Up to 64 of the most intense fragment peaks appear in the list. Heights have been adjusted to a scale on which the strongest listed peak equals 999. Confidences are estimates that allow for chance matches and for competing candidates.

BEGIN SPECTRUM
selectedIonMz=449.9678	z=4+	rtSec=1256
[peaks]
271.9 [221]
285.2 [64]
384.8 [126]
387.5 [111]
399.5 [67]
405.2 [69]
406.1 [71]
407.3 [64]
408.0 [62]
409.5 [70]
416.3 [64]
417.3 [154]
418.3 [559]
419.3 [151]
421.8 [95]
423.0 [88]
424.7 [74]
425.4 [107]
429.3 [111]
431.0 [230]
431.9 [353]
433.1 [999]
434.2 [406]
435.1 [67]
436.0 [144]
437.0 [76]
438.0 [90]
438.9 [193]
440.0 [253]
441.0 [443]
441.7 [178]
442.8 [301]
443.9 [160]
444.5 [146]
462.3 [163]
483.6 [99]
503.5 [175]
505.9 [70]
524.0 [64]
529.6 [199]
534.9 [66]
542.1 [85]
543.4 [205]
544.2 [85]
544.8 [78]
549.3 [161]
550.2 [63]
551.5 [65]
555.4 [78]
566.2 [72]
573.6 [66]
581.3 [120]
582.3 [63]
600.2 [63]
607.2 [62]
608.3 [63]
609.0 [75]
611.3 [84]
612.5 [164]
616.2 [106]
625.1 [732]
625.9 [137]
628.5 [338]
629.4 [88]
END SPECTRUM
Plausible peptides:
1. RQQEGFKPNYMENR 98%
PTMs: none | Error: -0.2 ppm | Bonds covered: 6 of 13 | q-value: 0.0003 | Protein match: Paraspeckle component 1 (PSPC1, Q8WXF1) | Residues: 374-387 | Species: Homo sapiens | Observed mass: 1795.842 Da | Order not fixed by the main ion series: R1-Q2, Q3-E4, G5-K7, P8-N9, E12-R14
Peak labels: [(418.3, "y3"), (549.3, "y4"), (628.5, "y10 2+"), (285.2, "b2"), (438.0, "b7 2+"), (543.4, "b9 2+"), (625.1, "b10 2+"), (581.3, "b5-H2O"), (462.3, "y7 2+ or y11 3+"), (419.3, "y3 iso1"), (550.2, "y4 iso1")]

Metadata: The sample was taken from Homo sapiens. Recorded for this sample: material: breast cancer cell line chromatin; extract: chromatin immunoprecipitation (RIME). The peptides come from proteins digested with trypsin. Spectra were acquired by CID fragmentation; the instrument was LTQ Orbitrap Velos. Fragment masses are of low resolution, good to about 0.5 m/z.